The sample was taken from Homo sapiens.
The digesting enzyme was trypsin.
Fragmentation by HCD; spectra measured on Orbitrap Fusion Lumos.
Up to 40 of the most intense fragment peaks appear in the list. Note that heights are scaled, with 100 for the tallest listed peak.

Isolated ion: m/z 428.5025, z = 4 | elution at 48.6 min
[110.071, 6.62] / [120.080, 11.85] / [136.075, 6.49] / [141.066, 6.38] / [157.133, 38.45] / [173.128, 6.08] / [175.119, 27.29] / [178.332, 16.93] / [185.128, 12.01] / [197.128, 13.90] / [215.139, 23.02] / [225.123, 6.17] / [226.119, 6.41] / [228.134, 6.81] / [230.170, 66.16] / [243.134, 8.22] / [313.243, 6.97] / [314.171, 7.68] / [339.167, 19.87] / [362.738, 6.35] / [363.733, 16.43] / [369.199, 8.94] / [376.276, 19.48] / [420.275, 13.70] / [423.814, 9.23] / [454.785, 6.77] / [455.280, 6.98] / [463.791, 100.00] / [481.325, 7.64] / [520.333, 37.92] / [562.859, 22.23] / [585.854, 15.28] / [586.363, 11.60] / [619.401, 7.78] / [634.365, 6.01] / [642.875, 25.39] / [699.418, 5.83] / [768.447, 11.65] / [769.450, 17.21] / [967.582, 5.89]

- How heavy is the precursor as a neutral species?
  In daltons, 1709.981, from (m/z − 1.00728) × 4.

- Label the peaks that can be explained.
  imm. H at 110.071, a2+ at 157.133, y1+ at 175.119, b2+ at 185.128, internal LE-CO at 215.139, internal LE-H2O at 225.123, internal LN at 228.134, whole tag at 230.170, internal LE at 243.134, b3+ at 314.171, y4++ at 363.733, y3+ at 369.199, y5++ at 420.275, y6-H2O++ at 454.785, y6-NH3++ at 455.280, y6++ at 463.791, y7++ at 520.333, y8++ at 585.854, y9-NH3++ at 634.365, y9++ at 642.875, y10++ at 699.418

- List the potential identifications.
  ALELNMLSLK(+229.16)GHR
Probability correct: 0.99

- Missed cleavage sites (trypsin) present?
  Yes, 1; the enzyme did not cut after K10.